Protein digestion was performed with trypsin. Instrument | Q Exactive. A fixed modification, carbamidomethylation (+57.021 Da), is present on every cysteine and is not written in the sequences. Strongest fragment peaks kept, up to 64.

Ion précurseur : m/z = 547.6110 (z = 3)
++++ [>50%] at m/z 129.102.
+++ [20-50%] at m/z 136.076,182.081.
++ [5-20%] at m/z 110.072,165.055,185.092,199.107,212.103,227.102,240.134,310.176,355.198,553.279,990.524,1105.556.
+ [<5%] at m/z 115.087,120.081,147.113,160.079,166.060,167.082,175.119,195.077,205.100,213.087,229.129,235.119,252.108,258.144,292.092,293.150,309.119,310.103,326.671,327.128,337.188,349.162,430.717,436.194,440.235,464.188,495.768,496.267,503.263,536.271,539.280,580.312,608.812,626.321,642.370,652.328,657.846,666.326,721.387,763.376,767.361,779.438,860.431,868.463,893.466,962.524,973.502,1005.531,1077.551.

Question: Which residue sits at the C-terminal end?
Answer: Tyrosine (Y).

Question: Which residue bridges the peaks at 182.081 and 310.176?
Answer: The separation is 128.095, consistent with lysine (K) at residue mass 128.095.

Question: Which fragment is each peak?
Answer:
y1 +Y: 182.081
y2 +K: 310.176
y4 +PE: 536.271
y11 2+: 657.846
b2 +DP: 213.087
b3 +N: 327.128
b4 +H: 464.188
b6 +FR: 767.361
b10: 1105.556
b10 2+: 553.279
b12 2+ +PE: 666.326
y2-NH3: 293.150
y10-H2O 2+: 580.312
b2-H2O: 195.077
b3-H2O: 309.119
b3-NH3: 310.103
a2: 185.092
a4: 436.194
a10: 1077.551
int(PEK-H2O): 337.188
int(PNH): 349.162
int(PEK): 355.198
int(PNHFR): 652.328
imm H: 110.072
imm F: 120.081
imm Y: 136.076

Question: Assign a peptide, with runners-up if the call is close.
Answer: DPNHFRPAGLPEKY
Certainty: very high

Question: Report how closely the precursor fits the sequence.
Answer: Theoretical m/z = 547.6108, thus error = +0.3 ppm.

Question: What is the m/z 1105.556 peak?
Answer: The ion b10 gives the peak at m/z 1105.556; it corresponds to the first 10 residues (DPNHFRPAGL), charge 1+.

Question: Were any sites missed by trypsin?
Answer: After K13; 1 in total.